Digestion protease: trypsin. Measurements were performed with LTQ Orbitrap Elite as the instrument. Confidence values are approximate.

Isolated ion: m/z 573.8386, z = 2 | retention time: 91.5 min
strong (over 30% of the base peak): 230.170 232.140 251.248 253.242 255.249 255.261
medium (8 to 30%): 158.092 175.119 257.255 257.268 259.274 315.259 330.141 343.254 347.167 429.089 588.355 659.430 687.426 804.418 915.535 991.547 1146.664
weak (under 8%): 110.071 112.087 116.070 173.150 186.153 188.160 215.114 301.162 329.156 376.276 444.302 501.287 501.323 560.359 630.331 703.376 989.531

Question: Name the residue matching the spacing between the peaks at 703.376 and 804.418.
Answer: Observed difference: 101.042. Matching residue: threonine (T). Residue mass: 101.048.

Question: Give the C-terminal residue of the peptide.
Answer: Residue: arginine (R).

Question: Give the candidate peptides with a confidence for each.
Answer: (+229.16)-LTGSVLN(+0.98)GR - confident

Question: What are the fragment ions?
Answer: 232.140 is y2, 230.170 is tag ion, 1146.664 is p, 588.355 is b4, 347.167 is y3, 175.119 is y1, 659.430 is a5, 915.535 is b7, 687.426 is b5, 158.092 is y1-NH3, 343.254 is b1, 315.259 is a1, 330.141 is y3-NH3, 804.418 is y8, 215.114 is y2-NH3, 560.359 is a4, 444.302 is b2, 501.323 is b3, 329.156 is y3-H2O, 703.376 is y7, 112.087 is Imm-R-NH3